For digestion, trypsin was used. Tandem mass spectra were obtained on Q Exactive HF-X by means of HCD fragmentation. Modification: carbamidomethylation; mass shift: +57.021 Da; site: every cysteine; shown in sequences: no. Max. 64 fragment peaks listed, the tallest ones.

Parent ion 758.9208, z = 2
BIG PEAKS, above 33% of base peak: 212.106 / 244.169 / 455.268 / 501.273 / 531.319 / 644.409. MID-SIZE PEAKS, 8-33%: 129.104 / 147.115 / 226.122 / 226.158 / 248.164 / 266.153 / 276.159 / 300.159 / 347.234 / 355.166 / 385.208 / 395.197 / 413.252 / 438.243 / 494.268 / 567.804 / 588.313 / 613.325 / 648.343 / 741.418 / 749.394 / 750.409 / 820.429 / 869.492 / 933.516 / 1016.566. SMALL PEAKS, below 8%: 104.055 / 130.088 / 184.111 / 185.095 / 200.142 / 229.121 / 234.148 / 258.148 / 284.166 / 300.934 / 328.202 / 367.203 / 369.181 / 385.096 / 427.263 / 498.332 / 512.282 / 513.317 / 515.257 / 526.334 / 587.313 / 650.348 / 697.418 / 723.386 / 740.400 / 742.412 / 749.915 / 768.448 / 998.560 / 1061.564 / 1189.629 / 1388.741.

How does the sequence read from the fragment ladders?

Precursor: m/z 758.9208; charge: 2+; neutral mass: 1515.827 Da.

For the y series, read from the C-terminus and start from water plus a proton (19.018):
y1 147.115: +128.097 = K
y2 276.159: +129.044 = E
y4 501.273: +225.114 = a gap, perhaps P + Q
y5 648.343: +147.070 = F
y6 749.394: +101.051 = T
y7 820.429: +71.035 = A
y8 933.516: +113.087 = L/I
y10 1189.629: +256.113 = perhaps Q + Q
y12 1388.741: +199.112 = a gap, perhaps A + Q
Last y ion to whole peptide (MH+): 128.09 = K

Stepping through the b ions from the N-terminus, beginning from a proton (1.007):
b2 200.142: +199.135 = a gap, perhaps A + K
b3 328.202: +128.060 = Q
b? 768.448: +440.246 = an unresolved gap
b? 869.492: +101.044 = T
b? 1016.566: +147.074 = F

The complement of y 1388.741 lies 71.04 from b 200.142: A

Reading, N- to C-terminus: KAQ[256.113 Da]LATF[225.114 Da]EK (unresolved stretches are given as masses). Mass does not tell L from I, so L stands for either.

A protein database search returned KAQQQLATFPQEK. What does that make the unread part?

- QQ: calculated 256.117, observed 256.113
- PQ: calculated 225.111, observed 225.114
Peptide mass: 1515.805 Da (calculated).

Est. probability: 0.99
Fragment annotation: 147.115 [y1]; 276.159 [y2]; 501.273 [y4]; 648.343 [y5]; 749.394 [y6]; 820.429 [y7]; 933.516 [y8]; 1189.629 [y10]; 1388.741 [y12]; 200.142 [b2]; 328.202 [b3]; 768.448 [b7]; 869.492 [b8]; 1016.566 [b9]; 129.104 [y1-H2O]; 130.088 [y1-NH3]; 258.148 [y2-H2O]; 650.348 [y11-H2O²⁺]; 998.560 [b9-H2O]; 749.915 [prec-H2O²⁺]; 750.409 [prec-NH3²⁺]; 355.166 [int PQE]